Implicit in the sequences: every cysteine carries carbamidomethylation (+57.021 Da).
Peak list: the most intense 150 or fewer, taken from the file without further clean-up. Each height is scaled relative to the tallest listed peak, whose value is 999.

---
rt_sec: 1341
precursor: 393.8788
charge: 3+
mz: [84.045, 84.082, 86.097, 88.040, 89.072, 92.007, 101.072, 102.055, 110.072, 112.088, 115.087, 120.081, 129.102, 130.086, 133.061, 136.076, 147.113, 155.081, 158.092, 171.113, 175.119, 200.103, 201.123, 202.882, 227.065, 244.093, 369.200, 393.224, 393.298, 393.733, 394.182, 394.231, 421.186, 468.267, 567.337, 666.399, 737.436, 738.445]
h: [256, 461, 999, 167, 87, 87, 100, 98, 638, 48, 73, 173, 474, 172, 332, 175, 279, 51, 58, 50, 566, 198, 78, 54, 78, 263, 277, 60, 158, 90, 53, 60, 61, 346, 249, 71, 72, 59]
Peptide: DQAQAVVVGHR
Confidence: secure
Modified residues: none | Calculated mass: 1178.6156 Da | Error: -0.9 ppm | Matched intensity: 44% | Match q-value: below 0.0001 | From protein: cGMP-dependent protein kinase (PANT1444_LOCUS8596, A0A7S0HLR9) | Position in protein: 418-428 | Stretches of unproven order: D1-Q2, A3-Q4, G9-H10
Peak labels: [(175.12, "y1"), (369.20, "y3"), (468.27, "y4"), (567.34, "y5"), (666.40, "y6"), (737.44, "y7"), (244.09, "b2"), (158.09, "y1-NH3"), (227.07, "b2-NH3"), (88.04, "a1"), (393.22, "internal VVGH"), (84.05, "imm(Q-NH3)"), (101.07, "imm(Q)"), (110.07, "imm(H)"), (112.09, "imm(R-NH3)"), (738.45, "y7 iso1")]

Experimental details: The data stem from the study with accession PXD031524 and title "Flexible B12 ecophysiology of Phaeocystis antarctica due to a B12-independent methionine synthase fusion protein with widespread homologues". The sample was prepared from Phaeocystis antarctica. Enzyme: trypsin. MS/MS acquired on Q Exactive.